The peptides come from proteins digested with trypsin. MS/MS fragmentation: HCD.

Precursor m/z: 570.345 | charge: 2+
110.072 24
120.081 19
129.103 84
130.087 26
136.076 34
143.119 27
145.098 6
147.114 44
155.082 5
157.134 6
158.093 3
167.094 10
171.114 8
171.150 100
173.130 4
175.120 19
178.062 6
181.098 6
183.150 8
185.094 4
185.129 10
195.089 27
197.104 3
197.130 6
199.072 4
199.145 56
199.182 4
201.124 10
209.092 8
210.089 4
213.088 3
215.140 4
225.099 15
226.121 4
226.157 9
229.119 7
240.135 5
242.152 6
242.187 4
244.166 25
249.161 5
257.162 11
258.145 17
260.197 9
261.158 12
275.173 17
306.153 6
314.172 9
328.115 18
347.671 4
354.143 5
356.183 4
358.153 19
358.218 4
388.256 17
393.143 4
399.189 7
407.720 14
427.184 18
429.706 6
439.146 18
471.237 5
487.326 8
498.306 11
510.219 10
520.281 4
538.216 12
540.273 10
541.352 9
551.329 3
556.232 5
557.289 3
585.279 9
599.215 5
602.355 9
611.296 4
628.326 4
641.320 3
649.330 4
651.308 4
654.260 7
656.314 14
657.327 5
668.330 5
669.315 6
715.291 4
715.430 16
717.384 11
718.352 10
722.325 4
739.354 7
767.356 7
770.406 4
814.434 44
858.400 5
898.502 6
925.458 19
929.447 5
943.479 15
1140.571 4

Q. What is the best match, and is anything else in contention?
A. KIFISYIQK - 98%

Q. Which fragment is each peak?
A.
120.081 immonium F
129.103 y1-H2O
130.087 y1-NH3
136.076 immonium Y
147.114 y1
242.187 b2
257.162 y2-H2O
258.145 y2-NH3
275.173 y2
388.256 y3
898.502 y7
Likely co-fragmented peptide: VVEPDDVIQK, charge 2, m/z 571.31; its peaks: b2 199.145, y4 487.326, b5 540.273, y5 602.355, y6 717.384, y7 814.434, y8 943.479